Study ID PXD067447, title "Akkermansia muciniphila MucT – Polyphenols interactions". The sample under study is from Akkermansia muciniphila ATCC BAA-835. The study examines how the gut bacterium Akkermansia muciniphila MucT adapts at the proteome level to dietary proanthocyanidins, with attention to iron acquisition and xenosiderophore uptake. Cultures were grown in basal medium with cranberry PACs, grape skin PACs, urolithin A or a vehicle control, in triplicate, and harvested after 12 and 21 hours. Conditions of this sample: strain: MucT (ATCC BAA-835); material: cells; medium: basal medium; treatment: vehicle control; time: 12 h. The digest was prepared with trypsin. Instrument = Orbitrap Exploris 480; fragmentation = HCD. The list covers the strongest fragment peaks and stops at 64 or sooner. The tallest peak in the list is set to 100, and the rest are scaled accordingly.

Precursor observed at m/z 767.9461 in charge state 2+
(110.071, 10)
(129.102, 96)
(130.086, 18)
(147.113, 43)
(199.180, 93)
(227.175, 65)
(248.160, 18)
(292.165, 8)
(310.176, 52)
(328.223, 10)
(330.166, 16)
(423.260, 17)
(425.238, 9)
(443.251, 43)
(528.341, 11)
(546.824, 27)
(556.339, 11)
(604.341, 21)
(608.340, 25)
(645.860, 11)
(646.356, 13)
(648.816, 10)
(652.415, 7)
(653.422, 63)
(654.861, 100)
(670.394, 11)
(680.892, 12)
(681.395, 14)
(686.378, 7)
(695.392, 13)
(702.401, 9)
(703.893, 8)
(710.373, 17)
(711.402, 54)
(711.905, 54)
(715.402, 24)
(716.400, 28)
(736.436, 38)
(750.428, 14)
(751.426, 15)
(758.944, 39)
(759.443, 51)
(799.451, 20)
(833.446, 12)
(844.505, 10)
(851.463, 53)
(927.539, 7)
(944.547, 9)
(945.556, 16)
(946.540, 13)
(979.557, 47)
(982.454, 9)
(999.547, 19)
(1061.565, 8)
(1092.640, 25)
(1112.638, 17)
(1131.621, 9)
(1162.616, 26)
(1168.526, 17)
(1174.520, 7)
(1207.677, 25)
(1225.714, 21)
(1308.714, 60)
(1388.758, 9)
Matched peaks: 147.113 y1 +K, 310.176 y2 +Y, 423.260 y3 +L, 608.340 y5 +GQ, 736.436 y6 +K, 851.463 y7 +D, 979.557 y8 +K, 1092.640 y9 +L, 546.824 y9++, 1207.677 y10 +D, 604.341 y10++, 1308.714 y11 +T, 654.861 y11++, 711.402 y12++ +L, 227.175 b2 +IL, 328.223 b3 +T, 443.251 b4 +D, 556.339 b5 +L, 799.451 b7 +KD, 1112.638 b10 +KGQ, 1225.714 b11 +L, 129.102 y1-H2O, 130.086 y1-NH3, 292.165 y2-H2O, 833.446 y7-H2O, 645.860 y11-H2O++, 702.401 y12-H2O++, 425.238 b4-H2O, 686.378 b12-NH3++, 199.180 a2, 528.341 a5, 758.944 precursor-H2O++, 330.166 int LTD, 646.356 y11-H2O++ isotope, 711.905 y12++ isotope, 759.443 precursor-H2O++ isotope
Sequence: ILTDLKDKGQLYK
Conf.: almost certain, 99%
Competing matches: none
Mods: none | Calculated mass: 1533.8766 Da | Mass error: +0.7 ppm | Intensity explained: 74% | Bond coverage: 11 of 12 | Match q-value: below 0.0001 | Species: Akkermansia muciniphila | Order taken from the database: G9-Q10